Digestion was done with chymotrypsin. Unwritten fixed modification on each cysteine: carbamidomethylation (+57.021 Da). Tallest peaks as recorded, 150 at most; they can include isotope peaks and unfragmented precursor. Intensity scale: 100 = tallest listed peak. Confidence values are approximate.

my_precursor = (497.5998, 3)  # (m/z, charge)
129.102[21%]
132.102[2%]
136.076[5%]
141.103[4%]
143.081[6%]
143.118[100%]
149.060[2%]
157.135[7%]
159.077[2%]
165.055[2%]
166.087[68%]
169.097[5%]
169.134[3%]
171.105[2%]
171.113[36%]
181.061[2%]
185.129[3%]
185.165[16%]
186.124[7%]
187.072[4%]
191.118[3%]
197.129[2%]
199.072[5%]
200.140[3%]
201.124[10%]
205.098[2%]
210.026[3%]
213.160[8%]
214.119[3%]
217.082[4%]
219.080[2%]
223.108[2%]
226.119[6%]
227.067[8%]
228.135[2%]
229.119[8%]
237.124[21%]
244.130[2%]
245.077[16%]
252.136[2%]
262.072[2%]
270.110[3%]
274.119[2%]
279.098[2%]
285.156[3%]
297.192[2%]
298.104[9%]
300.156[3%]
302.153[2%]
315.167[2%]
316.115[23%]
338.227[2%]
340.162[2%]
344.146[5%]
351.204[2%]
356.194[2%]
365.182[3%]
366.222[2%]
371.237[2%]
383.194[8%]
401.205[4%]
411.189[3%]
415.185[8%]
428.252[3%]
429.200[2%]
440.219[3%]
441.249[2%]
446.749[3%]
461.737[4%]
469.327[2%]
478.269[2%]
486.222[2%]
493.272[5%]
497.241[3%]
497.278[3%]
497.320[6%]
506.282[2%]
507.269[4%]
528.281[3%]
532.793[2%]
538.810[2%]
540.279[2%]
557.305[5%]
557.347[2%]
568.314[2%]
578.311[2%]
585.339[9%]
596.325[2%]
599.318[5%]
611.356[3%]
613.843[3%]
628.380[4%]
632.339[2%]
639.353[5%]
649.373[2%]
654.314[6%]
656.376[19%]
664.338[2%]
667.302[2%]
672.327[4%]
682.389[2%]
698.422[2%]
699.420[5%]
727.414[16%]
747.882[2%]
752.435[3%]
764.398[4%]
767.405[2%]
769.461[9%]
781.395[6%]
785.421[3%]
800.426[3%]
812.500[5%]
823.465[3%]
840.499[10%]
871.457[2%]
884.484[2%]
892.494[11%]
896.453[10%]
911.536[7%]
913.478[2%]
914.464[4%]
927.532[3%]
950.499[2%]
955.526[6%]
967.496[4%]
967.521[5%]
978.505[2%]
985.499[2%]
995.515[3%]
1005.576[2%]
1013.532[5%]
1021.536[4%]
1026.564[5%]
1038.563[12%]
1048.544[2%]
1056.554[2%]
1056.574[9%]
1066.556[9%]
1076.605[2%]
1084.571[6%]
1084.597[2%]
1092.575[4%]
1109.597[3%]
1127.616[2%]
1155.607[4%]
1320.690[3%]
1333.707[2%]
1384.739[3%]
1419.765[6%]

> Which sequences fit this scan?
AVEDAIKDKNVAAF, 99%

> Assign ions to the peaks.
| m/z | ion |
|---|---|
| 143.118 | a2 |
| 166.087 | y1 |
| 171.113 | b2 |
| 237.124 | y2 |
| 285.156 | int NVA |
| 298.104 | int EDA-H2O |
| 300.156 | b3 |
| 316.115 | int EDA |
| 344.146 | int VED |
| 356.194 | int NVAA |
| 415.185 | b4 |
| 428.252 | int DAIK |
| 429.200 | int EDAI |
| 446.749 | y8^2 |
| 486.222 | b5 |
| 538.810 | y10^2 |
| 596.325 | y11^2 |
| 632.339 | y6-NH3 |
| 649.373 | y6 |
| 727.414 | b7 |
| 764.398 | y7 |
| 892.494 | y8 |
| 1005.576 | y9 |
| 1056.574 | a10 |
| 1066.556 | b10-H2O |
| 1076.605 | y10 |
| 1084.571 | b10 |
| 1320.690 | y12 |
| 1419.765 | y13 |